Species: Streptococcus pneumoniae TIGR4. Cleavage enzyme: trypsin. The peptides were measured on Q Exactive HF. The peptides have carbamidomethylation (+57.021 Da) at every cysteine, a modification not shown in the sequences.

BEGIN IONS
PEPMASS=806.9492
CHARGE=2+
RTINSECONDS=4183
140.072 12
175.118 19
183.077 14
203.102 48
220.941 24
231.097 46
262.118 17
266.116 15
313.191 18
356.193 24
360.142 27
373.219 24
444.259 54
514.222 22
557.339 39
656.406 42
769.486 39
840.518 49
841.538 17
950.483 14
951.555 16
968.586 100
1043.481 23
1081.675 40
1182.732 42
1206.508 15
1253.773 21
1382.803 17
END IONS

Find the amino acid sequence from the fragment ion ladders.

Precursor: m/z 806.9492; charge: 2+; neutral mass: 1611.884 Da.

Series: y; read from: C-terminus; start: water plus a proton (19.018):
y1 175.118: +156.100 = R
y3 373.219: +198.101 = a gap that fits P + T (order open)
y4 444.259: +71.040 = A
y5 557.339: +113.080 = L/I
y6 656.406: +99.067 = V
y7 769.486: +113.080 = L/I
y8 840.518: +71.032 = A
y9 968.586: +128.068 = Q
y10 1081.675: +113.089 = L/I
y11 1182.732: +101.057 = T
y12 1253.773: +71.041 = A
y13 1382.803: +129.030 = E
From: last y ion; to: whole peptide (MH+); difference: 230.09 = a gap that fits E + T (order open)

With a proton (1.007) as the starting point, the b ladder from the N-terminus reads:
b2 231.097: +230.090 = a gap that fits E + T, or M + V (order open)
b3 360.142: +129.045 = E

That gives [gap 230.090]EATLQALVLA[gap 198.101]R; these steps do not settle the rest. Read L as L or I.

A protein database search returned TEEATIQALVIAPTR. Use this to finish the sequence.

230.090 = TE (calculated 230.090)
198.101 = PT (calculated 198.100)
Calculated mass 1611.883 Da; observed 1611.884 Da.

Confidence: 0.99
Fragment ions:
y1 175.118
y3 373.219
y4 444.259
y5 557.339
y6 656.406
y7 769.486
y8 840.518
y9 968.586
y10 1081.675
y11 1182.732
y12 1253.773
y13 1382.803
b2 231.097
b3 360.142
y3-NH3 356.193
y9-NH3 951.555
b5-H2O 514.222
a2 203.102